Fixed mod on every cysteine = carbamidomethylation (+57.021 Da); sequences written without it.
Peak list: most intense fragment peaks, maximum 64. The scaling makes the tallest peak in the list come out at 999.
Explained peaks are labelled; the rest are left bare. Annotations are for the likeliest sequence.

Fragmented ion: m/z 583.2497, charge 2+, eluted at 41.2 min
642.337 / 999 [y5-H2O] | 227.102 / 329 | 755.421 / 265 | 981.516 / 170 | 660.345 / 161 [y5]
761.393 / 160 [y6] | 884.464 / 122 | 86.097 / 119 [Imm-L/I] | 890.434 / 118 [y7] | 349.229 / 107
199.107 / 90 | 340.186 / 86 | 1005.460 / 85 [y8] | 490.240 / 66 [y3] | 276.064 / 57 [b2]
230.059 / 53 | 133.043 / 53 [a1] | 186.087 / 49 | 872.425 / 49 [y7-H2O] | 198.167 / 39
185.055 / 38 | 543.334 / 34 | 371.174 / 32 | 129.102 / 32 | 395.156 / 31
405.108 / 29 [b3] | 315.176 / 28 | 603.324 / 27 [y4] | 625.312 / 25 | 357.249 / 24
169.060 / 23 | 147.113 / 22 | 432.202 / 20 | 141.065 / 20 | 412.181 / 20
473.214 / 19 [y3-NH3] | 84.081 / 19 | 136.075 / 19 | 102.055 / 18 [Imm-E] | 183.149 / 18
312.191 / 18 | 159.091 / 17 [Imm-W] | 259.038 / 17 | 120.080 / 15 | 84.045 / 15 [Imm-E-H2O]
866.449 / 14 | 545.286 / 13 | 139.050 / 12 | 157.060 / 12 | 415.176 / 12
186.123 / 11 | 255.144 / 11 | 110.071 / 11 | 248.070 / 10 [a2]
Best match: CDETGIWER
Estimated confidence: confident
Alternatives: none found
Modifications: only the fixed ones; Share of listed intensity explained: 52%; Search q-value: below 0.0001; Measured neutral mass: 1164.485 Da; Stretches of unproven order: W7-R9
Another precursor seems to contribute: ANPEIPICPR/2 at m/z 583.80, with 186.087 -> b2; 412.181 -> b4; 432.202 -> y3; 545.286 -> y4; 755.421 -> y6; 884.464 -> y7; 981.516 -> y8

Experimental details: Taxonomy: Schistosoma mansoni. Enzymatic digestion was performed using trypsin. Note that the instrument was Q Exactive HF.